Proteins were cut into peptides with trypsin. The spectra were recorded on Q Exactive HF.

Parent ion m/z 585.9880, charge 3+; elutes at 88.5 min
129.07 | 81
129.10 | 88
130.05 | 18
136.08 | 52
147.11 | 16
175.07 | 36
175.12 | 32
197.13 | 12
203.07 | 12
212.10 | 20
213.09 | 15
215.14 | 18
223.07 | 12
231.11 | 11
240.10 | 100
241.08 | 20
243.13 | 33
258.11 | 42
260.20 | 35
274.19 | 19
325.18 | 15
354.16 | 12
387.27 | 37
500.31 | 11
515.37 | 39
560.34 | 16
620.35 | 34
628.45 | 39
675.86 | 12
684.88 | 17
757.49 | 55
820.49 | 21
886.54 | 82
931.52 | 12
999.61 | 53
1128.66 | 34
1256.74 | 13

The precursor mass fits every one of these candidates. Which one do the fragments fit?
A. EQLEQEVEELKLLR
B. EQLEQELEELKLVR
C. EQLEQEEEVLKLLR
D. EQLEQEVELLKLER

B, namely EQLEQELEELKLVR.

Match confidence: very strong, 99%
Ions assigned: 240.10 = b2-H2O; 886.54 = y7; 757.49 = y6; 999.61 = y8; 258.11 = b2; 515.37 = y4; 628.45 = y5; 387.27 = y3; 1128.66 = y9; 620.35 = y10-NH3++; 243.13 = int LE; 175.12 = y1; 241.08 = b2-NH3; 274.19 = y2; 215.14 = int LE-CO; 684.88 = y11-NH3++; 354.16 = b3-NH3; 500.31 = y8++